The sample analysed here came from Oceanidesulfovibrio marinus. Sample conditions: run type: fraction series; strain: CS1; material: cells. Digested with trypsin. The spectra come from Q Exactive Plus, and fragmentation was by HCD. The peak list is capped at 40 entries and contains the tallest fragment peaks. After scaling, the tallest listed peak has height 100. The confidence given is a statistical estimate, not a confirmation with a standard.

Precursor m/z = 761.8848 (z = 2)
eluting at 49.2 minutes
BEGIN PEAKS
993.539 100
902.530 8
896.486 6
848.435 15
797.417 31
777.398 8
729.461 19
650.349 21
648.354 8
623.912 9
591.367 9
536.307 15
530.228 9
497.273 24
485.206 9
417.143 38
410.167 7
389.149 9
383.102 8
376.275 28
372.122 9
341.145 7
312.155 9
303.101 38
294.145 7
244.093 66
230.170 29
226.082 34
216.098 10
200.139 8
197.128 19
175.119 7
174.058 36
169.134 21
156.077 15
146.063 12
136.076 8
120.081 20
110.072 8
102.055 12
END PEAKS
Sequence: (ac)-MENIPVFNC(cam)K(tmt) (high, 99%)
Modified residues: acetylation on the N-terminus, carbamidomethylation on C9 and a TMT 6/10/11-plex tag on K10 | Chemical formula: C64[13C]4H108N15[15N]O19S2 | Calculated mass: 1521.7523 Da | Explained intensity: 76% | Backbone bonds with an ion: 9 of 9 | Protein: Glutamine synthetase (DQK91_03950, A0A6P1ZJN8) | Residues: 1-10 | Residues whose order the peaks leave open: none
Peak labels: 376.275: y(1) +K(tmt); 536.307: y(2) +C(cam); 650.349: y(3) +N; 797.417: y(4) +F; 896.486: y(5) +V; 993.539: y(6) +P; 497.273: y(6)^2; 174.058: b(1) +(ac)-M; 303.101: b(2) +E; 417.143: b(3) +N; 530.228: b(4) +I; 146.063: a(1); 389.149: a(3); 169.134: internal-PV-CO; 197.128: internal-PV; 216.098: internal-EN-CO; 226.082: internal-EN-H2O; 244.093: internal-EN; 102.055: imm(E); 120.081: imm(F); 230.170: intact tag